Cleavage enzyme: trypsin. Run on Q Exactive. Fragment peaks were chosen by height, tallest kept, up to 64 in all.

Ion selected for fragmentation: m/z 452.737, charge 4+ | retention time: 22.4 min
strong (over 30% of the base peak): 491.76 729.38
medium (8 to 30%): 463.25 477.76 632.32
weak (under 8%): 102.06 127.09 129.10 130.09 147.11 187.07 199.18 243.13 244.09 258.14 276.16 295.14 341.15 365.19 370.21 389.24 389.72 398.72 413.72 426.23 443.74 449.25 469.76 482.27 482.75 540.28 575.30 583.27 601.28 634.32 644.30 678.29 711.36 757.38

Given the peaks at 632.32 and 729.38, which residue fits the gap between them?
Gap 97.06: proline (P), residue mass 97.05.

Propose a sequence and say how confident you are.
1. RRPLSEGEGPPGGELEK (near certain, 99%)

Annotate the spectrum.
y1 147.11
y2 276.16
y3 389.24
y5 575.30
y6 632.32
y7 729.38
y7(2+) 365.19
y8(2+) 413.72
b6(2+) 370.21
b7(2+) 398.72
b8(2+) 463.25
b9(2+) 491.76
b10(2+) 540.28
y1-18 129.10
y1-17 130.09
y2-18 258.14
y7-18 711.36
b7-18(2+) 389.72
b9-18(2+) 482.75
internal EG 187.07
internal EL 243.13
internal GEG 244.09
internal GEGP 341.15
internal PGGELE 583.27
E immonium 102.06

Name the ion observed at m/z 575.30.
The ion observed at m/z 575.30 is y5. It represents the last 5 residues (GELEK), charge 1+.

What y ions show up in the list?
y1, y2, y3, y5, y6, y7 and y8.